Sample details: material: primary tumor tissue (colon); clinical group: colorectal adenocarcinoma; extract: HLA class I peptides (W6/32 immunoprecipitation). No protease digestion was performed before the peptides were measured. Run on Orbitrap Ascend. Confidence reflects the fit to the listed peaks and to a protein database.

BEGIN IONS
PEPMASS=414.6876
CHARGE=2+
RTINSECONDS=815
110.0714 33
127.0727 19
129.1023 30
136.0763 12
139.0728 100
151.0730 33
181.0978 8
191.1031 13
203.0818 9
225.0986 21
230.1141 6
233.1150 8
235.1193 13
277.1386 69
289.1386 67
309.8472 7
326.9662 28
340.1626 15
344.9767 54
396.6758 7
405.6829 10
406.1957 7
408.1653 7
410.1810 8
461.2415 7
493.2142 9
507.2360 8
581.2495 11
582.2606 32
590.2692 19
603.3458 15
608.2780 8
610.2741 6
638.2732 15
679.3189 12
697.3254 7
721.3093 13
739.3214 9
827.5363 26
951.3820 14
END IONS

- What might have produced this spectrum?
  MPHSAGGTA
Match probability: 99%

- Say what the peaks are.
  110.07	imm. H
191.10	y2
230.11	y3-H2O
340.16	y8-H2O(2+)
405.68	parent-H2O(2+)
507.24	int PHSAGG
581.25	b6
582.26	y7-H2O
610.27	a7
638.27	b7
679.32	y8-H2O
697.33	y8
721.31	b8-H2O
739.32	b8

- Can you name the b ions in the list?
  b6, b7 and b8.